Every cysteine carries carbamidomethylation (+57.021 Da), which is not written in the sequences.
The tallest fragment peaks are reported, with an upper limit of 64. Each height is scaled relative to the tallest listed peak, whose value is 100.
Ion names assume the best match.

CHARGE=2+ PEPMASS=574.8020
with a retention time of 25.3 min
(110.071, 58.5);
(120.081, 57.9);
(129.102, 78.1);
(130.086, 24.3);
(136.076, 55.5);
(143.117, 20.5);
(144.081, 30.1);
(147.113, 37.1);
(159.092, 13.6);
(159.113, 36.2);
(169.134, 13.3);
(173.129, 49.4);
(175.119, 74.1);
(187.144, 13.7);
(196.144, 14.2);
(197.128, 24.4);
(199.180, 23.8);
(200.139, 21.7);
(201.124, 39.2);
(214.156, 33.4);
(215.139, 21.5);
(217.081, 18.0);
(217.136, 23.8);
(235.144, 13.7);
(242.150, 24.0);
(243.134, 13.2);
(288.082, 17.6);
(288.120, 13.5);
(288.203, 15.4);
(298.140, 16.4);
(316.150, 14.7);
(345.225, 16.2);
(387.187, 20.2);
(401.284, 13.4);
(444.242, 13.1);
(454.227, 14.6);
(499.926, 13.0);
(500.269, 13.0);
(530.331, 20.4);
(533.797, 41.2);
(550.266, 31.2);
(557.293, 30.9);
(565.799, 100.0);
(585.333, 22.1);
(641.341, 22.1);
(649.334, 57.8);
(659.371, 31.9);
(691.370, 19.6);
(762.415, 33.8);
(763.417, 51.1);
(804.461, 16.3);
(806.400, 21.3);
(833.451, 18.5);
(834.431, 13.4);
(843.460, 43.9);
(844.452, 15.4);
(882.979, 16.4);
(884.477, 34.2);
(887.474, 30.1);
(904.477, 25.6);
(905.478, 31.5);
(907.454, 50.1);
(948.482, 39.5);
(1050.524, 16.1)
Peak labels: 173.129 -> a2; 175.119 -> y1; 201.124 -> b2; 288.120 -> int TDA; 298.140 -> b3-H2O; 316.150 -> b3; 387.187 -> b4; 500.269 -> b5; 550.266 -> y4; 565.799 -> precursor-H2O++; 585.333 -> y5-CH4SO; 649.334 -> y5; 762.415 -> y6; 833.451 -> y7; 884.477 -> y8-CH4SO; 948.482 -> y8
Proposed sequence: VTDAIVLM[Oxidation]DR
Reliability: 99%
Modified residues: oxidation on M8
Formula: C48H85N13O17S
Calculated mass: 1147.5907 Da
Error: -1.1 ppm
Matched intensity: 31%
Bonds covered: 6 of 9
Observed mass: 1147.589 Da

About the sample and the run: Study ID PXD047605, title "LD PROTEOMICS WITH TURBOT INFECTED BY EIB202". In terms of species, the sample is from Scophthalmus maximus. Sample details: material: liver lipid droplets; time: 48 hours post-injection; treatment: PBS injection (control). The protein sample was treated with trypsin for digestion. The mass spectrometer used was Q Exactive HF, with HCD as the fragmentation method.